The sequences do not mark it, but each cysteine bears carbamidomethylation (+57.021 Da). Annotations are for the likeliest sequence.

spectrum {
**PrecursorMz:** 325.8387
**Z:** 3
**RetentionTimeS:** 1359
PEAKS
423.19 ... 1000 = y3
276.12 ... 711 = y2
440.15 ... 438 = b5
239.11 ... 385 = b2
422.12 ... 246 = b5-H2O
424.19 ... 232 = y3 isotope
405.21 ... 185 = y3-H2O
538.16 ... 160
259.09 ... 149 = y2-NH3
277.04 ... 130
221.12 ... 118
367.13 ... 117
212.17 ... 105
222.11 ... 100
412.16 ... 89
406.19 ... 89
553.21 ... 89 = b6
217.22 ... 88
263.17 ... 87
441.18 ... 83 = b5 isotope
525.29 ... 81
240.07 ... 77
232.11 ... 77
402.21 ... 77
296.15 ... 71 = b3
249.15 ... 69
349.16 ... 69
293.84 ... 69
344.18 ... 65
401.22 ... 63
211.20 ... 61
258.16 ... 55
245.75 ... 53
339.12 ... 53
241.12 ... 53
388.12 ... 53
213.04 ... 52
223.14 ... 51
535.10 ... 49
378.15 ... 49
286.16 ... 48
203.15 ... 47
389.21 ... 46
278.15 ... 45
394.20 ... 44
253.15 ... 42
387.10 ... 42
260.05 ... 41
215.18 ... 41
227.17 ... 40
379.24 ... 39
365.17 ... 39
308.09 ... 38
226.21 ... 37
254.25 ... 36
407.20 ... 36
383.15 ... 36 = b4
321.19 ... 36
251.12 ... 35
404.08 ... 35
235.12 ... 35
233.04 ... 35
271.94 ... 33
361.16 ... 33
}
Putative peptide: THGSGLFTR
Posterior probability: 99%
Close rivals: none
PTMs: none | Chemical formula: C42H66N14O13 | Cleavages seen: 6 of 8 | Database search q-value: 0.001 | Protein: Polyribonucleotide nucleotidyltransferase (pnp, P50849) | Observed mass: 974.494 Da | Residues whose order the peaks leave open: T1-H2, T8-R9

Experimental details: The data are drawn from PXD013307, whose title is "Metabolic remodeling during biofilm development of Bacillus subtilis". Sampled organism(s): Bacillus subtilis subsp. subtilis NCIB 3610 = ATCC 6051 = DSM 10. Sample details: strain: NCIB 3610; material: pellicle biofilm cells; time: 28 h. The sample was digested using trypsin. The fragments were produced by HCD. Fragments were measured at unit resolution, so match them within 0.5 m/z.